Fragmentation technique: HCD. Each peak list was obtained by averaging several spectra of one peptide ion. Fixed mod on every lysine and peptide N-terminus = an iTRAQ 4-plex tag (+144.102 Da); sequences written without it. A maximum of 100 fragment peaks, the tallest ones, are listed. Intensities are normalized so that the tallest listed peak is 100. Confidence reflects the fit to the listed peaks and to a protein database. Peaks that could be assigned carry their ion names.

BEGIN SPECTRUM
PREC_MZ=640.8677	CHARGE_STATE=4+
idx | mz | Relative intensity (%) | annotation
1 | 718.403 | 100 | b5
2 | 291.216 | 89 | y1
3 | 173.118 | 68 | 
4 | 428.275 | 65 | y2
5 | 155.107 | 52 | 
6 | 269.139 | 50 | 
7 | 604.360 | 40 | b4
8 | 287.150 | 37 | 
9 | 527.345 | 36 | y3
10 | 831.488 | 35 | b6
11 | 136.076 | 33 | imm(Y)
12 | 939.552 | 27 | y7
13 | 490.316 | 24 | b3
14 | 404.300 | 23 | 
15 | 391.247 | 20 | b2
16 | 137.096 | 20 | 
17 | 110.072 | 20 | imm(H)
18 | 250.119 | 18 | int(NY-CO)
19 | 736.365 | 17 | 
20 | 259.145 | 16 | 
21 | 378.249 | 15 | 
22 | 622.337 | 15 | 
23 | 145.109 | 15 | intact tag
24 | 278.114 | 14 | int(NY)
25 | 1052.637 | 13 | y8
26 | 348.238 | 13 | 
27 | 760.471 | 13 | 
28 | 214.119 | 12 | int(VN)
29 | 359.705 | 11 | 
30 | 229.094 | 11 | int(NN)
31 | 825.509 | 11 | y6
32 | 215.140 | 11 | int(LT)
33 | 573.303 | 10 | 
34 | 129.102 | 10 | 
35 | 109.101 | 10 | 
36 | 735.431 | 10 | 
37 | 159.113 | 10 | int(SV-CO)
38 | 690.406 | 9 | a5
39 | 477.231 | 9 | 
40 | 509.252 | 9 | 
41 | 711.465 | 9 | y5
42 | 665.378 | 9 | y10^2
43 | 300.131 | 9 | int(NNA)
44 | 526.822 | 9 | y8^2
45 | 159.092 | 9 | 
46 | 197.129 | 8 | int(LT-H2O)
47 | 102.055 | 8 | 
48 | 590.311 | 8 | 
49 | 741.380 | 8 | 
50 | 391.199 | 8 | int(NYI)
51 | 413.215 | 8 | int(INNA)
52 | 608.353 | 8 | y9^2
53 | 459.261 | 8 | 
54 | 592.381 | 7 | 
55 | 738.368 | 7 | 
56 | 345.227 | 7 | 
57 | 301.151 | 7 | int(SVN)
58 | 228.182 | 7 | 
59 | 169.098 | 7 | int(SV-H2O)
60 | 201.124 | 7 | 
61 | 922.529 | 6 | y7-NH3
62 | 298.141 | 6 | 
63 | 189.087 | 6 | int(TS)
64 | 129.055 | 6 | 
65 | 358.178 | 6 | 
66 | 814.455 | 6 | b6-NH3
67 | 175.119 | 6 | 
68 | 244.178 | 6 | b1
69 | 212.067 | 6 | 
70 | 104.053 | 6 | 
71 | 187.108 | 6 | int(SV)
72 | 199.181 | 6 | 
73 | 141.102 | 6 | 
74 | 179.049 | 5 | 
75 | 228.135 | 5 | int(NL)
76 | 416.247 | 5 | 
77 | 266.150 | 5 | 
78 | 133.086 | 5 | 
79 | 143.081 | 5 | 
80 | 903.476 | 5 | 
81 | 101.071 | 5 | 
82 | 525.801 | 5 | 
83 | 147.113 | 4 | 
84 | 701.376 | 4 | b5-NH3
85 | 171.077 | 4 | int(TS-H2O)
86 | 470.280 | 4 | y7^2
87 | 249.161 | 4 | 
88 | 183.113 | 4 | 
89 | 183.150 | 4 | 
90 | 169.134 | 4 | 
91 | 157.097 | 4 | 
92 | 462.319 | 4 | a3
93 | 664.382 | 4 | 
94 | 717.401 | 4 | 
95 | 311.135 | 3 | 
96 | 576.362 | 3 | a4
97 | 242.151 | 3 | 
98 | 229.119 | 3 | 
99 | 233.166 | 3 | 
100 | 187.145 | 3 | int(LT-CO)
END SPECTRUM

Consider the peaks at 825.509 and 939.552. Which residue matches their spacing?
The two peaks differ by 114.043; this matches asparagine (N), residue mass 114.043.

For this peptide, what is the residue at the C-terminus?
Lysine (K)

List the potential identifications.
1) VFVNNLLTSVNYINNAIVHK	0.99

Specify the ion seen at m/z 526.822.
m/z 526.822 corresponds to y8^2, i.e. the last 8 residues (INNAIVHK), charge 2+.

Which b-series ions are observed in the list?
b1, b2, b3, b4, b5 and b6.

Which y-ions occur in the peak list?
y1, y2, y3, y5, y6, y7, y8, y9 and y10.